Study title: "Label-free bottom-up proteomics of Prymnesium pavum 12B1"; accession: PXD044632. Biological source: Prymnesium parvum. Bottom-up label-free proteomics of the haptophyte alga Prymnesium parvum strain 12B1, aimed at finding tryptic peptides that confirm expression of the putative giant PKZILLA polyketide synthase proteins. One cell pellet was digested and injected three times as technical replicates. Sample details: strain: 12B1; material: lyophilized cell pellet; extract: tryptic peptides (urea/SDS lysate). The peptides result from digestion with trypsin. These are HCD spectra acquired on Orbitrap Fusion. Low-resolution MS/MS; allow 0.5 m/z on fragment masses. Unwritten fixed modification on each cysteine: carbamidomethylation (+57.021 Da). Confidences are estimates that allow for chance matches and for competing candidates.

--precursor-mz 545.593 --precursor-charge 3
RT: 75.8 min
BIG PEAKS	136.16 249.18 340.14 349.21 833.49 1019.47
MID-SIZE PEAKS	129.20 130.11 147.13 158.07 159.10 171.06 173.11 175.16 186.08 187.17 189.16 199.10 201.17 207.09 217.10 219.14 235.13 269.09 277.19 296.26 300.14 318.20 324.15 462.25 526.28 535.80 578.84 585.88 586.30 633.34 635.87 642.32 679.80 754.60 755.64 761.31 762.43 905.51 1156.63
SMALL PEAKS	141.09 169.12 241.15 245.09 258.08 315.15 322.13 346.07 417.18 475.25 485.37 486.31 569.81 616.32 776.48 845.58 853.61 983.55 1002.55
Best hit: IYAMHWAEGNLSSR
Chance of being right: 0.99
Runners-up: -
Mods: none
Explained intensity: 46%
Backbone bonds with an ion: 10 of 13
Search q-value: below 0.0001
Protein match: Guanine nucleotide-binding protein subunit beta (AB1Y20_002127, A0AB34J882)
Taxon: Prymnesium parvum
Precursor neutral mass: 1633.757 Da
Order taken from the database: A3-M4, G9-N10
Fragment annotation: 136.16 [immonium Y] | 158.07 [y1-NH3] | 159.10 [immonium W] | 175.16 [y1] | 249.18 [a2] | 277.19 [b2] | 349.21 [y3] | 417.18 [y8++] | 462.25 [y4] | 569.81 [y10-H2O++] | 578.84 [y10++] | 616.32 [b5] | 633.34 [y6] | 679.80 [y12++] | 761.31 [y13++] | 762.43 [y7] | 833.49 [y8] | 1002.55 [b8] | 1019.47 [y9] | 1156.63 [y10]